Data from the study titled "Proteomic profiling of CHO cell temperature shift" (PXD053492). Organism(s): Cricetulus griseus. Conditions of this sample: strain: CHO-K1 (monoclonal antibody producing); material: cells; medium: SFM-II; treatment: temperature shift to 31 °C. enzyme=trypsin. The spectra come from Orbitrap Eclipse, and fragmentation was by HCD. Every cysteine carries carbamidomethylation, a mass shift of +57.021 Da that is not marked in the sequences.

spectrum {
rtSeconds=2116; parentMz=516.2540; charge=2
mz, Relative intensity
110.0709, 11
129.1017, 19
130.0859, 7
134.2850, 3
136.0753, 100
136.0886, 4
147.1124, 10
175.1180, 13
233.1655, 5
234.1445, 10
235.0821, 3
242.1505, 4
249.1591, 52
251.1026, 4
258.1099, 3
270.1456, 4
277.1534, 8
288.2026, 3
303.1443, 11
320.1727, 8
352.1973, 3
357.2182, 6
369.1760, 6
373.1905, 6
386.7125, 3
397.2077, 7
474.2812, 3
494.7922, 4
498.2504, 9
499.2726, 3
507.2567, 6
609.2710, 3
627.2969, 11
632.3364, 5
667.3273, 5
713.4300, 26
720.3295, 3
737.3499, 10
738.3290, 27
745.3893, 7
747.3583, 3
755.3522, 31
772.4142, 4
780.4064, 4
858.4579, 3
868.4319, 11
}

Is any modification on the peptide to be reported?
Nope.

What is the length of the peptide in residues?
The peptide has 8 residues.

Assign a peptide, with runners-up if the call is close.
YLQETYSK (0.99)

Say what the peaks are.
147.1124	y1
234.1445	y2
397.2077	y3
498.2504	y4
627.2969	y5
755.3522	y6
868.4319	y7
277.1534	b2
129.1017	y1-H2O
130.0859	y1-NH3
737.3499	y6-H2O
738.3290	y6-NH3
369.1760	y6-H2O 2+
249.1591	a2
507.2567	precursor-H2O 2+
242.1505	internal LQ
251.1026	internal YS
258.1099	internal QE
136.0753	imm Y

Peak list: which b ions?
b2.

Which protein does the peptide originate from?
Ubiquitin-conjugating enzyme E2 C (Ube2c, A0A3L7HCU2), residues 165 to 172.

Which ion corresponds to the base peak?
The peak at m/z 136.0753 is the ion imm Y, which here means the immonium ion of tyrosine.

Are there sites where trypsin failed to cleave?
No, none.